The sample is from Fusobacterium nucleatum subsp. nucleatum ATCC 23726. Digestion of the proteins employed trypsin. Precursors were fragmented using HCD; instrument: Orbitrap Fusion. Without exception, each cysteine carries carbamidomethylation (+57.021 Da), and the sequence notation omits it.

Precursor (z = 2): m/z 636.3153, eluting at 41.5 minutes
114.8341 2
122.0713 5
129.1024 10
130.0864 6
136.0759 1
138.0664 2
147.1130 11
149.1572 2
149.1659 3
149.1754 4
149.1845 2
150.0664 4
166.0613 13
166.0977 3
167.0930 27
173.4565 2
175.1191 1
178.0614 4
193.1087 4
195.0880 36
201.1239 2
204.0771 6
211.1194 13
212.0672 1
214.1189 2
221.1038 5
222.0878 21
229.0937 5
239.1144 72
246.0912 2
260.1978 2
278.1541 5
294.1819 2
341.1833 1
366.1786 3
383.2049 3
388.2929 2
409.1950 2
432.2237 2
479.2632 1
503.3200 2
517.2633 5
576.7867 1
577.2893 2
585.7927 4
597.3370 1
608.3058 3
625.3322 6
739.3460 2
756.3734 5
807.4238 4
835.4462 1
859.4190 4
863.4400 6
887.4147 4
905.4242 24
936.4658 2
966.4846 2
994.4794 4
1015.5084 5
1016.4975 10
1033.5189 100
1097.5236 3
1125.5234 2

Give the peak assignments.
y1-H2O+ at 129.1024, y1-NH3+ at 130.0864, y1+ at 147.1130, a2+ at 211.1194, b2-H2O+ at 221.1038, b2+ at 239.1144, y2+ at 278.1541, int PER at 383.2049, y3+ at 409.1950, b7++ at 432.2237, y8++ at 517.2633, y9-H2O++ at 576.7867, y9-H2O++ isotope at 577.2893, y9++ at 585.7927, int PERLE at 625.3322, int PERLEM at 756.3734, y6+ at 807.4238, a7+ at 835.4462, b7+ at 863.4400, y7+ at 936.4658, a8+ at 966.4846, b8+ at 994.4794, y8-H2O+ at 1015.5084, y8-NH3+ at 1016.4975, y8+ at 1033.5189, a9+ at 1097.5236, b9+ at 1125.5234

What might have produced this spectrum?
* THPERLEMMK | near certain, 99%

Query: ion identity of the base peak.
The signal at m/z 1033.5189 corresponds to y8+, namely the last 8 residues (PERLEMMK), charge 1+.